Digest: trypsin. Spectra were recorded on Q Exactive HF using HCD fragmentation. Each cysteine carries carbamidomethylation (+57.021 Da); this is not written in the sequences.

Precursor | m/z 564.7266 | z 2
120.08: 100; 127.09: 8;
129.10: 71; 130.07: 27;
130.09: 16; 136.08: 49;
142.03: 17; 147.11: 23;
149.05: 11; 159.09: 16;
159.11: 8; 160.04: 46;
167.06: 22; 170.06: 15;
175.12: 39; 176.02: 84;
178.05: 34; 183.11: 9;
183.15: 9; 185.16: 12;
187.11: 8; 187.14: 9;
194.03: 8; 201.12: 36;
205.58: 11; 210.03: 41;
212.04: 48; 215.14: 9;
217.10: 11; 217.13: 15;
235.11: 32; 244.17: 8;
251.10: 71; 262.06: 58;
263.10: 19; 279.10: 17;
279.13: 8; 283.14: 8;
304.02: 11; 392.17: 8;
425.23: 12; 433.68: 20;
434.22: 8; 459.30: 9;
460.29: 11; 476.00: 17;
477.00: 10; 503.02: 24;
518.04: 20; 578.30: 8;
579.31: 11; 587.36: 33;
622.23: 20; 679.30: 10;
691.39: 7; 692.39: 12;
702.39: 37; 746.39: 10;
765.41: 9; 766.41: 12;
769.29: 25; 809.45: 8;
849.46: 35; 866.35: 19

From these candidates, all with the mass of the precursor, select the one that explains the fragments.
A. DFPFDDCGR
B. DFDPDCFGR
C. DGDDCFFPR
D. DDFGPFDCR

A
Matched b and y ions: 7 for A, 4 for B, 1 for C and 1 for D.

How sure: very strong
What each peak is: [(175.12, "y1"), (392.17, "y3"), (622.23, "y5"), (769.29, "y6"), (866.35, "y7"), (433.68, "y7++"), (263.10, "b2"), (235.11, "a2"), (120.08, "immonium F")]